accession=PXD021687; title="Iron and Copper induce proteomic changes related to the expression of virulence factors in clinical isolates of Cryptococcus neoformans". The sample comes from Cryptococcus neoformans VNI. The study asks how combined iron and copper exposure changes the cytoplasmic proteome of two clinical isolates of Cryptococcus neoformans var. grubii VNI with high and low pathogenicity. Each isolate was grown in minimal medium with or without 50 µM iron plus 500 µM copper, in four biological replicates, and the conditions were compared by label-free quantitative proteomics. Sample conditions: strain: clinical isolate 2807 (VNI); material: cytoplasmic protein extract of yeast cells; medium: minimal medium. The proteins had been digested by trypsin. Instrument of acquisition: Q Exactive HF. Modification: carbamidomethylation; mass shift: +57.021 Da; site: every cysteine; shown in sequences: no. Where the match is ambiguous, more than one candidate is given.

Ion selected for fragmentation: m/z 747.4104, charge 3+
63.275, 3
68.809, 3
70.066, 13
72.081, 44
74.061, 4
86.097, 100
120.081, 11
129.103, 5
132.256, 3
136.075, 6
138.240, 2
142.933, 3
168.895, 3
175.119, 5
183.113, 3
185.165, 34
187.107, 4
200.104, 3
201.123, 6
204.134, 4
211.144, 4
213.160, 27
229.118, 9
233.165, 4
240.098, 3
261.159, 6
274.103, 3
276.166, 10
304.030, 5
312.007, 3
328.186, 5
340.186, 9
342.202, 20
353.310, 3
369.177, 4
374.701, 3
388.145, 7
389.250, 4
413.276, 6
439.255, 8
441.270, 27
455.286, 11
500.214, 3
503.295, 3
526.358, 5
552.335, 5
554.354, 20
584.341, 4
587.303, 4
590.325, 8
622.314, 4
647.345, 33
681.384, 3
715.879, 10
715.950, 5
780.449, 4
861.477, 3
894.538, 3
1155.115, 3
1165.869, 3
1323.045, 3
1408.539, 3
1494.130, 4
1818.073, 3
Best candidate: LVEVLPELVGGSADLTGSNLTR 0.99
Precursor error: +1.5 ppm
Bonds covered: 13 of 21
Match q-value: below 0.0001
Protein's organism: Cryptococcus neoformans
Measured neutral mass: 2239.209 Da
Assignments:
86.097 imm. L/I
72.081 imm. V
185.165 a2
647.345 y6
213.160 b2
441.270 b4
554.354 b5
342.202 b3
70.066 imm. P
276.166 y2
229.118 internal-VE
340.186 internal-LPE
590.325 y5
439.255 internal-EVLP
413.276 a4
201.123 internal-VE-CO
526.358 a5
175.119 y1
328.186 internal-VEV
780.449 b7
389.250 y3
211.144 internal-LP
74.061 imm. T
374.701 y7 2+
503.295 y4
861.477 y8
274.103 internal-SAD